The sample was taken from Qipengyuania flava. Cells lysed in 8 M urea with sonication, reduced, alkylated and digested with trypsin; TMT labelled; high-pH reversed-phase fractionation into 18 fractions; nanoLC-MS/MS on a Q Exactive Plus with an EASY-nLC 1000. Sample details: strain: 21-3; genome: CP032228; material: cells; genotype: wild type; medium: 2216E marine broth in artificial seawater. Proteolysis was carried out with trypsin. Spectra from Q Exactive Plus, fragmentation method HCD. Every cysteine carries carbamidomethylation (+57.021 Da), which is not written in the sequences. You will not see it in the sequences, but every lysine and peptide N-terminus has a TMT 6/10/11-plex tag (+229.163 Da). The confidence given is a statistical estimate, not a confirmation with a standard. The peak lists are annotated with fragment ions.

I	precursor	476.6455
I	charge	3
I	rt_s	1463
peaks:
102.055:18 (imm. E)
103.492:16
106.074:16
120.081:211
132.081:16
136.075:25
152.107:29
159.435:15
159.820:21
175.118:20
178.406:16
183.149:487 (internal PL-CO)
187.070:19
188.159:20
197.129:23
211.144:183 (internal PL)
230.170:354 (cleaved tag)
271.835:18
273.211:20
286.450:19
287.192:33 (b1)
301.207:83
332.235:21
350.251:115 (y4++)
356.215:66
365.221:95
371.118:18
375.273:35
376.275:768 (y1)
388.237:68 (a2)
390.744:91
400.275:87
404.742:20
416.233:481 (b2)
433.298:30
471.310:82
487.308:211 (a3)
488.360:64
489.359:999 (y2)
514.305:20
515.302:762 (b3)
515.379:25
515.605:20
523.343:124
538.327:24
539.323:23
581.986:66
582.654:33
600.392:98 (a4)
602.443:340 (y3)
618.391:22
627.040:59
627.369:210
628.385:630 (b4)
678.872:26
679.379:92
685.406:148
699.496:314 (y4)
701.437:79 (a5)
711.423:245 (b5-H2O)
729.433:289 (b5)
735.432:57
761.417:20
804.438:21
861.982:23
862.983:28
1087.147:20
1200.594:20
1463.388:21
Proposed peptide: GEVLTPLIK [99%]
Modified residues: only the fixed ones
Monoisotopic mass: 1426.9165 Da
Error: -1.3 ppm
Explained intensity: 74%
Backbone bonds with an ion: 8 of 8
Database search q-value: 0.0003
Neutral mass: 1426.915 Da
Residues whose order the peaks leave open: none